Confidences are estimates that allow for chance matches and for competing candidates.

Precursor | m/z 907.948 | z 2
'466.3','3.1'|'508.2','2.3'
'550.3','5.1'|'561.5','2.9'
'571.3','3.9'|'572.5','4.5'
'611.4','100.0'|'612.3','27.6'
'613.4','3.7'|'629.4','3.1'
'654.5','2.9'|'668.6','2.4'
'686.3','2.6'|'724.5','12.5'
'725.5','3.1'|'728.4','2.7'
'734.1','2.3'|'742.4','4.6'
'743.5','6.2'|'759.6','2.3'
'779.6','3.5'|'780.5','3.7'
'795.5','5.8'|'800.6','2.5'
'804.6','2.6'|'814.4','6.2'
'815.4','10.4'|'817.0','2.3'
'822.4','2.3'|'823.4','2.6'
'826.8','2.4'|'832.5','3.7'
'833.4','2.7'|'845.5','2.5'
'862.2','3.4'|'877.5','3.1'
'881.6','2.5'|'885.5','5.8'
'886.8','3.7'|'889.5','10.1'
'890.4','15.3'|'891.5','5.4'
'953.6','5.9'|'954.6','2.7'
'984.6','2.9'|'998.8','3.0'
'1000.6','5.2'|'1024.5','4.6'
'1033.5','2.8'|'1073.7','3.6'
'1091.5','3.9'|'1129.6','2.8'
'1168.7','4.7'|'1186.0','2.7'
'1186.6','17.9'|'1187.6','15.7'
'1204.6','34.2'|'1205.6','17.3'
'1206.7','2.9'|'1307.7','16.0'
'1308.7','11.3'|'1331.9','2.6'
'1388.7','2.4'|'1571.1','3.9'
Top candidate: FDSSAPDAASAALPPELR
Estimated confidence: good
Lower-ranked matches: nothing close
Matched intensity: 59% | Backbone bonds with an ion: 5 of 17 | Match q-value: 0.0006 | Taxon: Myxococcus xanthus | Residues whose order the peaks leave open: F1-A5, P6-A9, S10-A11, P14-R18
Explained peaks:
'466.3','3.1' [unassigned]|'508.2','2.3' [b5+]
'550.3','5.1' [unassigned]|'561.5','2.9' [unassigned]
'571.3','3.9' [unassigned]|'572.5','4.5' [unassigned]
'611.4','100.0' [y5+]|'612.3','27.6' [y5+ M+1]
'613.4','3.7' [unassigned]|'629.4','3.1' [unassigned]
'654.5','2.9' [y13++]|'668.6','2.4' [unassigned]
'686.3','2.6' [unassigned]|'724.5','12.5' [y6+]
'725.5','3.1' [y6+ M+1]|'728.4','2.7' [unassigned]
'734.1','2.3' [unassigned]|'742.4','4.6' [unassigned]
'743.5','6.2' [unassigned]|'759.6','2.3' [unassigned]
'779.6','3.5' [unassigned]|'780.5','3.7' [unassigned]
'795.5','5.8' [y7+]|'800.6','2.5' [unassigned]
'804.6','2.6' [unassigned]|'814.4','6.2' [unassigned]
'815.4','10.4' [unassigned]|'817.0','2.3' [unassigned]
'822.4','2.3' [unassigned]|'823.4','2.6' [unassigned]
'826.8','2.4' [unassigned]|'832.5','3.7' [unassigned]
'833.4','2.7' [unassigned]|'845.5','2.5' [unassigned]
'862.2','3.4' [unassigned]|'877.5','3.1' [unassigned]
'881.6','2.5' [unassigned]|'885.5','5.8' [unassigned]
'886.8','3.7' [unassigned]|'889.5','10.1' [unassigned]
'890.4','15.3' [unassigned]|'891.5','5.4' [unassigned]
'953.6','5.9' [y9+]|'954.6','2.7' [y9+ M+1]
'984.6','2.9' [unassigned]|'998.8','3.0' [unassigned]
'1000.6','5.2' [unassigned]|'1024.5','4.6' [unassigned]
'1033.5','2.8' [unassigned]|'1073.7','3.6' [unassigned]
'1091.5','3.9' [b12+]|'1129.6','2.8' [unassigned]
'1168.7','4.7' [unassigned]|'1186.0','2.7' [unassigned]
'1186.6','17.9' [b13-H2O+]|'1187.6','15.7' [b13-H2O+ M+1]
'1204.6','34.2' [b13+]|'1205.6','17.3' [b13+ M+1]
'1206.7','2.9' [unassigned]|'1307.7','16.0' [y13+]
'1308.7','11.3' [y13+ M+1]|'1331.9','2.6' [unassigned]
'1388.7','2.4' [unassigned]|'1571.1','3.9' [unassigned]

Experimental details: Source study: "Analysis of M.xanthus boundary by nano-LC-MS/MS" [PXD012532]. The sample was prepared from Myxococcus xanthus DK 1622. Sample conditions: strain: DK1622; material: colony cells from interaction zone; medium: CTT agar (1.5%); pairing: wild type with wild type (non-boundary); genotype: wild type. Proteins were cut into peptides with trypsin. Spectra were recorded on LTQ Orbitrap Velos using CID fragmentation. Fragment m/z values are accurate only to about 0.5.